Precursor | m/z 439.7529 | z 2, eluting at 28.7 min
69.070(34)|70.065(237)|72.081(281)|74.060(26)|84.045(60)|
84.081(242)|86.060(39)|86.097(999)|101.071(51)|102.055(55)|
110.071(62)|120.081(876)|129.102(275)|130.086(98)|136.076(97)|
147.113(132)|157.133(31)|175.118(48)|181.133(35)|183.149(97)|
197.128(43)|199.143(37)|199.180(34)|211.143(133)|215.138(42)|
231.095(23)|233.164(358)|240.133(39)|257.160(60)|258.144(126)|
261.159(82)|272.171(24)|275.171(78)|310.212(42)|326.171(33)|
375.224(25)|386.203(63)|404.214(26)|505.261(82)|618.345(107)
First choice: FLLTEQK
Conf.: confident
Modifications: none
Formula: C41H67N9O12
Matched intensity: 75%
Backbone bonds with an ion: 5 of 6
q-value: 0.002
Source protein: Arrestin-related trafficking adapter 3 (ALY2, P47029)
Residues: 424-430
Taxon: Saccharomyces cerevisiae
Precursor neutral mass: 877.491 Da
Explained peaks:
74.060  Imm-T
84.045  Imm-E-H2O
84.081  Imm-K-NH3
86.097  Imm-L/I
101.071  Imm-Q
102.055  Imm-E
120.081  Imm-F
129.102  y1-H2O
130.086  y1-NH3
147.113  y1
197.128  int LT-H2O
215.138  int LT
231.095  int TE
233.164  a2
257.160  y2-H2O
258.144  y2-NH3
261.159  b2
275.171  y2
386.203  y3-H2O
404.214  y3
505.261  y4
618.345  y5

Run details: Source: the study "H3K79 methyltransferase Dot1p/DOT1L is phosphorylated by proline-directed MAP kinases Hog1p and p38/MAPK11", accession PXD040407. The sample is from Saccharomyces cerevisiae. Experimental condition: material: purified Dot1p protein (gel band). The proteins were cleaved with trypsin. The peptides were measured on Q Exactive HF.